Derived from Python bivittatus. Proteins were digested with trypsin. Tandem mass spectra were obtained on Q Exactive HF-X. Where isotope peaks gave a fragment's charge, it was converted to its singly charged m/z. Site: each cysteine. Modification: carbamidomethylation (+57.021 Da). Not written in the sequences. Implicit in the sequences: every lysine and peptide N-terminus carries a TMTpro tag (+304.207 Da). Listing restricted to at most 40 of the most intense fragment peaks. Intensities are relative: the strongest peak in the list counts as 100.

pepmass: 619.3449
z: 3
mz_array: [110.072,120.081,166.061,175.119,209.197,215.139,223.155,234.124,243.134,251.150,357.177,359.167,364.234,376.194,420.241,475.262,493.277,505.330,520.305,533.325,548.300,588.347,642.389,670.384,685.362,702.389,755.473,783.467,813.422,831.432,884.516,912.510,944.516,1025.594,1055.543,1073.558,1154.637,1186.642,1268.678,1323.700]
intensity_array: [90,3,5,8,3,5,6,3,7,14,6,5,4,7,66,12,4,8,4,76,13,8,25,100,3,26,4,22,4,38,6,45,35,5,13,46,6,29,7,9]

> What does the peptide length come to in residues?
A total of 13 residues.

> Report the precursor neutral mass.
Evaluating 3 × (m/z − 1.00728) gives 1855.013 Da.

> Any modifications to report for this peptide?
No modification to report.

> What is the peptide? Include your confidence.
DIHLEIENLVNSR
Probability: 0.99
Lower-ranked matches: -

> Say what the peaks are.
- 110.07: immonium H
- 175.12: y1
- 215.14: int. LE-CO
- 223.16: int. IH-CO
- 243.13: int. LE
- 251.15: int. IH
- 357.18: int. IEN
- 359.17: y3-NH3
- 364.23: int. IHL
- 376.19: y3
- 420.24: b1
- 475.26: y4
- 493.28: int. IHLE
- 505.33: a2
- 533.33: b2
- 588.35: y5
- 642.39: a3
- 670.38: b3
- 685.36: y6-NH3
- 702.39: y6
- 755.47: a4
- 783.47: b4
- 813.42: y7-H2O
- 831.43: y7
- 884.52: a5
- 912.51: b5
- 944.52: y8
- 1025.59: b6
- 1055.54: y9-H2O
- 1073.56: y9
- 1154.64: b7
- 1186.64: y10
- 1268.68: b8
- 1323.70: y11

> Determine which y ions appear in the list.
y1, y3, y4, y5, y6, y7, y8, y9, y10 and y11.

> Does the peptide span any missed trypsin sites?
It has none.

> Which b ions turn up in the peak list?
b1, b2, b3, b4, b5, b6, b7 and b8.

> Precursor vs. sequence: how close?
That is an error of +0.2 ppm, since the calculated m/z is 619.3447.